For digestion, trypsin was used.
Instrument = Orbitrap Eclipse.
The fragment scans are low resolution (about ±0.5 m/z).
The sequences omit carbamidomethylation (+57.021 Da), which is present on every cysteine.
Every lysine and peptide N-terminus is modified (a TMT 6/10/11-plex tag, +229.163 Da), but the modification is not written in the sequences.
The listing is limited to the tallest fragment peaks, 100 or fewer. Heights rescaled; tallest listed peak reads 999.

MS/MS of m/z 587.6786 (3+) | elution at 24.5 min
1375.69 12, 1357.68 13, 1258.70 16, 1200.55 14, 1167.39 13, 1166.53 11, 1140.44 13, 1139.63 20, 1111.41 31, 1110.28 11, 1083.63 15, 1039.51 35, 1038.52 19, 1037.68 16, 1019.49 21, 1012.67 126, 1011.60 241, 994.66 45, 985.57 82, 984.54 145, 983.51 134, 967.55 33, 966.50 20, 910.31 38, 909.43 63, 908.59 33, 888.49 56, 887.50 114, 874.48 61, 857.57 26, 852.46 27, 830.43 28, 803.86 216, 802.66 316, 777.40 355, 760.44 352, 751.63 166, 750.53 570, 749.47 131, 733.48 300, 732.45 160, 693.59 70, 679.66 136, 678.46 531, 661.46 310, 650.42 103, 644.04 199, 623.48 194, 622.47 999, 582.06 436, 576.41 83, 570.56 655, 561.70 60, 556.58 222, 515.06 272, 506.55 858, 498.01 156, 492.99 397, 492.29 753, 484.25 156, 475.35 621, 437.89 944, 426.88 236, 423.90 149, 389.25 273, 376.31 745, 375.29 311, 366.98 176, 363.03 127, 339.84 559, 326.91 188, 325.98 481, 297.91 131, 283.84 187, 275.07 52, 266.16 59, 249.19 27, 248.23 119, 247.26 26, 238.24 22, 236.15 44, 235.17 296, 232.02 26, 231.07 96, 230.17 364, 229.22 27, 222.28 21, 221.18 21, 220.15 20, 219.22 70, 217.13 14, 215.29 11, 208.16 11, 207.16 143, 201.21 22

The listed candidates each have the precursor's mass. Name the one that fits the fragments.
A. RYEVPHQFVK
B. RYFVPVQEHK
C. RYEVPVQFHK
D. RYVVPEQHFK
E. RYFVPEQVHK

The answer is A.

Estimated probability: 0.99
Peak annotations: 238.24 is y2++, 339.84 is b3++, 376.31 is y1+, 389.25 is b4++, 437.89 is b5++, 475.35 is y2+, 492.99 is y6++, 506.55 is b6++, 570.56 is b7++, 582.06 is precursor-H2O+++, 622.47 is y3+, 623.48 is y3+ M+1, 644.04 is b8++, 650.42 is a3+, 678.46 is b3+, 693.59 is b9++, 732.45 is y4-H2O+, 733.48 is y4-NH3+, 749.47 is a4+, 750.53 is y4+, 751.63 is y4+ M+1, 760.44 is b4-NH3+, 777.40 is b4+, 857.57 is b5-NH3+, 874.48 is b5+, 887.50 is y5+, 888.49 is y5+ M+1, 967.55 is y6-NH3+, 984.54 is y6+, 985.57 is y6+ M+1, 994.66 is b6-NH3+, 1011.60 is b6+, 1012.67 is b6+ M+1, 1083.63 is y7+, 1139.63 is b7+, 1140.44 is b7+ M+1